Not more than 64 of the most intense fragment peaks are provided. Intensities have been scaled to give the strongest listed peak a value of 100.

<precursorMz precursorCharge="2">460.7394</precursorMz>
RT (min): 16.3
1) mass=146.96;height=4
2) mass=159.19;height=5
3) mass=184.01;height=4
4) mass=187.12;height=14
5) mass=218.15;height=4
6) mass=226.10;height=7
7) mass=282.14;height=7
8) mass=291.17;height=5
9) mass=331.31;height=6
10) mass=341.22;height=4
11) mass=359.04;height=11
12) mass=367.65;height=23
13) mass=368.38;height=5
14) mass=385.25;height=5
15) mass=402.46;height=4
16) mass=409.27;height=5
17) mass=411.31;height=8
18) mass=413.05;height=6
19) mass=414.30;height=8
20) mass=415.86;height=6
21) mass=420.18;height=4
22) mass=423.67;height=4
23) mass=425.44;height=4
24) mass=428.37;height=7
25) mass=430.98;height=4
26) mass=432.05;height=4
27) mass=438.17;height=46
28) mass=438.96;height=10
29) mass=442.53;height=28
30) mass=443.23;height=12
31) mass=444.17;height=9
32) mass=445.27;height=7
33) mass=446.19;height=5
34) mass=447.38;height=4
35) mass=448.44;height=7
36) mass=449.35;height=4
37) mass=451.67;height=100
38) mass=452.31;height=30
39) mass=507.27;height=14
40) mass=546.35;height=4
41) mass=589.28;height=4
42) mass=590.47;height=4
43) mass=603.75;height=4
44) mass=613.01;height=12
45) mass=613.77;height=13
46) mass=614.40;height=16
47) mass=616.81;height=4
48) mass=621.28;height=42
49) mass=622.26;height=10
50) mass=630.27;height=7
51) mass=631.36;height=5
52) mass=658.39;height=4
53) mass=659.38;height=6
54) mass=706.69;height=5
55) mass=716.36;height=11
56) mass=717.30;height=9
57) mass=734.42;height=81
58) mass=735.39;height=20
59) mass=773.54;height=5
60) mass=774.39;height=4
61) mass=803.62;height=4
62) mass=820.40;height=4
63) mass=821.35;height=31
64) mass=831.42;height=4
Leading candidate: VSLNTDGSK
Confidence: 99%
Modifications: none; Precursor mass error: +3.4 ppm; Matched intensity: 51%; Bond coverage: 6 of 8; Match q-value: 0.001; Protein's organism: Trypanosoma brucei; Measured neutral mass: 919.464 Da
Peak assignments: 451.67 -> parent-H2O++, 734.42 -> y7+, 621.28 -> y6+, 821.35 -> y8+, 367.65 -> y7++, 735.39 -> y7+ 13C, 187.12 -> b2+, 507.27 -> y5+, 716.36 -> y7-H2O+, 622.26 -> y6+ 13C, 414.30 -> b4+, 630.27 -> b6+, 282.14 -> b3-H2O+, 659.38 -> a7+, 159.19 -> a2+, 291.17 -> y3+, 774.39 -> b8+

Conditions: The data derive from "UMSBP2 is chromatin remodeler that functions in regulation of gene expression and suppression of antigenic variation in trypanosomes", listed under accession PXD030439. Species of origin: Trypanosoma brucei. Recorded for this sample: material: cell lysate; treatment: affinity pull-down with TbUMSBP2 bait; extract: high-salt eluate, SDS-PAGE gel band, tryptic digest. Digestion: trypsin. Instrument: LTQ Orbitrap, CID. Fragment m/z values are accurate only to about 0.5.